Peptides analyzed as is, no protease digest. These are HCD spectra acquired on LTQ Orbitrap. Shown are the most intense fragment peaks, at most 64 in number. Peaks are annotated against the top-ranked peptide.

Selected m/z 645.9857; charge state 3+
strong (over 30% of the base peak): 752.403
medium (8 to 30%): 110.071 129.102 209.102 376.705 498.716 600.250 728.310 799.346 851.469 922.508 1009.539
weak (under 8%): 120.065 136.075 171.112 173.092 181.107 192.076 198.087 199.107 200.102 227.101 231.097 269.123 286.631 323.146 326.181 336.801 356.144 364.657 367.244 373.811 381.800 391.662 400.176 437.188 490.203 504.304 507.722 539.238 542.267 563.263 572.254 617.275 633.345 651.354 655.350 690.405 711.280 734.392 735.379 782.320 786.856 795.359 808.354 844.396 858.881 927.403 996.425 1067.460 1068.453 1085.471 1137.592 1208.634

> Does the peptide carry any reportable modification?
No reportable modification.

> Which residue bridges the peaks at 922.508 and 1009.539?
Here the gap is 87.031, a match for serine (S) with its residue mass of 87.032.

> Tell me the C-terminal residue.
Threonine, symbol T.

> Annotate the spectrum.
120.07	y1
542.27	y4
655.35	y5
752.40	y6
376.71	y6^2+
851.47	y7
922.51	y8
1009.54	y9
1137.59	y10
1208.63	y11
209.10	b2
323.15	b3
437.19	b4
600.25	b5
728.31	b6
364.66	b6^2+
799.35	b7
400.18	b7^2+
927.40	b8
507.72	b9^2+
1085.47	b10
231.10	y2-H2O
734.39	y6-H2O
735.38	y6-NH3
711.28	b6-NH3
356.14	b6-NH3^2+
782.32	b7-NH3
391.66	b7-NH3^2+
996.43	b9-H2O
498.72	b9-H2O^2+
1067.46	b10-H2O
1068.45	b10-NH3
181.11	a2
572.25	a5
171.11	internal AV
200.10	internal QA
367.24	internal PLR
504.30	internal PLRH
633.35	internal PLRHE
110.07	H immonium
136.08	Y immonium

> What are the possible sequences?
AHNNYQAQSAVPLRHET
Confidence: confident
Next best: none found